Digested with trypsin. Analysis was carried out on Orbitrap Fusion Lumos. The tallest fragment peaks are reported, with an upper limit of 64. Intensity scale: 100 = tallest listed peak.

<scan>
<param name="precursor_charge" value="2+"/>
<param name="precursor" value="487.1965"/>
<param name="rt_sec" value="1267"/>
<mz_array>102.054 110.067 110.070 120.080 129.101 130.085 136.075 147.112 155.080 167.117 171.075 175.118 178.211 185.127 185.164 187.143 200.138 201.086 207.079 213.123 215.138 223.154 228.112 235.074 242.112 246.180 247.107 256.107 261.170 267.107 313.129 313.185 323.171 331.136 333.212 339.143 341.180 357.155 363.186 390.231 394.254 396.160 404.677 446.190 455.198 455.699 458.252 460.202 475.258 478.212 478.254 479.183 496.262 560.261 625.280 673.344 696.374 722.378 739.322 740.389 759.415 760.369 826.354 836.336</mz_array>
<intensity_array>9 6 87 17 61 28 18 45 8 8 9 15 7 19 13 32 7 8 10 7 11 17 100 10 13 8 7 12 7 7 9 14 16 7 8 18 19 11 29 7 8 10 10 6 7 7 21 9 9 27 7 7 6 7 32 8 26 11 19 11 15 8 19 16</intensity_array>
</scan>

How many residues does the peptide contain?
8 residues long.

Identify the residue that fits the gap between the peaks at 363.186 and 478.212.
The distance between the peaks is 115.026, which fits the residue mass of aspartate (D), 115.027.

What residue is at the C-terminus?
Lysine (K)

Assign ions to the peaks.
{"147.112": "y1 +K", "363.186": "y3 +SE", "478.212": "y4 +D", "625.280": "y5 +F", "739.322": "y6 +N", "826.354": "y7 +S", "235.074": "b2 +M[+15.9949]S", "129.101": "y1-H2O", "130.085": "y1-NH3", "460.202": "y4-H2O", "404.677": "y7-H2O++", "171.075": "b2-CH4SO", "207.079": "a2", "455.198": "precursor-CH4SO++", "102.054": "imm E", "120.080": "imm F", "455.699": "precursor-CH4SO++ isotope"}

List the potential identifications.
M[+15.9949]SNFDSEK (0.99)

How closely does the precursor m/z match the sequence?
m/z calculated: 487.2002. Resulting error: -7.6 ppm.